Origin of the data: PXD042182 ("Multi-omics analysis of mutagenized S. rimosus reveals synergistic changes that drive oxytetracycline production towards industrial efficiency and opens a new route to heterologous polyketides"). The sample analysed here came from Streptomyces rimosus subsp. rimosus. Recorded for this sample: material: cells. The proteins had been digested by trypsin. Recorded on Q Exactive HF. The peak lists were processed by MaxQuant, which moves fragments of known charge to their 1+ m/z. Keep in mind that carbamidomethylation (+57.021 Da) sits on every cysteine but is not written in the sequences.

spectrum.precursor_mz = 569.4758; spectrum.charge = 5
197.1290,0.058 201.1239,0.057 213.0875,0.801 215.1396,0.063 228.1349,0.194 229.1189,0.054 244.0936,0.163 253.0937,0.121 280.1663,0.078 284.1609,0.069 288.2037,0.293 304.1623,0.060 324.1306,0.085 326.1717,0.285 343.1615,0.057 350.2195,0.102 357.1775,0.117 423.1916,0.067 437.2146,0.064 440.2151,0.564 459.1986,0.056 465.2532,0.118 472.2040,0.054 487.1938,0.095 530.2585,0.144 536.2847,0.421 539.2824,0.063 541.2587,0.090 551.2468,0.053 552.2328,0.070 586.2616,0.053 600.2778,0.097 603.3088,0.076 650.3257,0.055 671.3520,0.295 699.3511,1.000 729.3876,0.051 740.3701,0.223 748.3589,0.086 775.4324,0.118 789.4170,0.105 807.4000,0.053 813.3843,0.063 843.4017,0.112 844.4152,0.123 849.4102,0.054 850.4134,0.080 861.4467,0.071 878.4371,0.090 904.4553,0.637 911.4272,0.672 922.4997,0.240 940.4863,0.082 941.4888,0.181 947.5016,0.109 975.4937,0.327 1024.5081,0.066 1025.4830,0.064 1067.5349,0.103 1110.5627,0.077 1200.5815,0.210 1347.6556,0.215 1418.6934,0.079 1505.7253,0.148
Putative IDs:
1. VLHDAYPDLNEASAFDQIDKAPEER [0.99]
Modifications: none
Formula: C124H187N33O44
Monoisotopic mass: 2842.3410 Da
Precursor error: +0.6 ppm
Species: Streptomyces rimosus
Neutral mass: 2842.343 Da
Order not shown by the fragments: V1-H3, D4-A5, P7-D8, N10-A12, D16-I18, P22-E23, E24-R25
Annotation: y2 = 304.1623, int(HDA) = 324.1306, int(PDL) = 326.1717, int(DLN) = 343.1615, b3 = 350.2195, int(LNE) = 357.1775, int(LHDA) = 437.2146, int(PDLN) = 440.2151, int(DLNE) = 472.2040, int(HDAY) = 487.1938, y4 = 530.2585, b5 = 536.2847, a6 = 671.3520, b6 = 699.3511, y6 = 729.3876, b20+++ = 748.3589, b15-H2O++ = 813.3843, y7 = 844.4152, b8 = 911.4272, b9 = 1024.5081, y10 = 1200.5815, y11 = 1347.6556, y12 = 1418.6934, y13 = 1505.7253